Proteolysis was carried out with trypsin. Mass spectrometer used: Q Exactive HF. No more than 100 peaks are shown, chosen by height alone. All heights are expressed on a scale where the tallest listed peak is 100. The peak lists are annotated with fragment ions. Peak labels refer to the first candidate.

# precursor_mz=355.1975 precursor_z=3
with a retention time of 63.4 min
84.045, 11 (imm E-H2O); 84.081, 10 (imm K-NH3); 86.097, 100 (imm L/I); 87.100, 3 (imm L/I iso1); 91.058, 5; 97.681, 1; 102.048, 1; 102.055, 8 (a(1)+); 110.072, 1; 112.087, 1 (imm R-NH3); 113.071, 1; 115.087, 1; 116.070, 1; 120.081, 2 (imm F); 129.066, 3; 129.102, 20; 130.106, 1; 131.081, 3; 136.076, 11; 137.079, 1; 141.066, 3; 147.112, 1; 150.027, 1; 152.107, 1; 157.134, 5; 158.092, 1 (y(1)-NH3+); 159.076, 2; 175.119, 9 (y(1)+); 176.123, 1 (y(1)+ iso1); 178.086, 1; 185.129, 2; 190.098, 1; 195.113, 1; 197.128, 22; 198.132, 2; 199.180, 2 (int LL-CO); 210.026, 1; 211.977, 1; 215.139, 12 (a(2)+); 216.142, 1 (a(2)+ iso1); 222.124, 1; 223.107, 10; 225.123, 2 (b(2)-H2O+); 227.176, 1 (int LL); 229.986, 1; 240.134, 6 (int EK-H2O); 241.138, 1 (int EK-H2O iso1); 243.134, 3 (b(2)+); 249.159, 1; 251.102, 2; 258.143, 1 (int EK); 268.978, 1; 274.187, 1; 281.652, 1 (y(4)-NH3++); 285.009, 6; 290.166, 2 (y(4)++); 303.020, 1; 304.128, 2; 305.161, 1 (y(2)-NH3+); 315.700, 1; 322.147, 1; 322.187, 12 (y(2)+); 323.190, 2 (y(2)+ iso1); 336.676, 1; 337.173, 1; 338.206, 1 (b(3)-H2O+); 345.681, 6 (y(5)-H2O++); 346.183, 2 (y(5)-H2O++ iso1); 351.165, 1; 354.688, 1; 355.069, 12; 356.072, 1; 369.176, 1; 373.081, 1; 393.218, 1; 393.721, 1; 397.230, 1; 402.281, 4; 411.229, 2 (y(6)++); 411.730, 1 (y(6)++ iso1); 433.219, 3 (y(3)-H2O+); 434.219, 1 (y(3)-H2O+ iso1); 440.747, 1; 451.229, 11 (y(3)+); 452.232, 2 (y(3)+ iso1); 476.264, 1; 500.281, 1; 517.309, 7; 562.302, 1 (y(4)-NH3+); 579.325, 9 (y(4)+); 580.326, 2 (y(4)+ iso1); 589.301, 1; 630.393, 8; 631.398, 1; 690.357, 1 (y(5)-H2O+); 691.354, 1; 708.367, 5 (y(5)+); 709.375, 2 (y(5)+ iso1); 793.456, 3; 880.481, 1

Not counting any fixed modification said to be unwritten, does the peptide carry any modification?
No, nothing to report.

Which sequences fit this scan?
ELLEKEFR
Conf.: 0.99
Likely co-fragmented peptide: LASYLDKVR [z=3] - 185.129 b(2)+; 274.187 y(2)+; 402.281 y(3)+; 517.309 y(4)+; 630.393 y(5)+; 793.456 y(6)+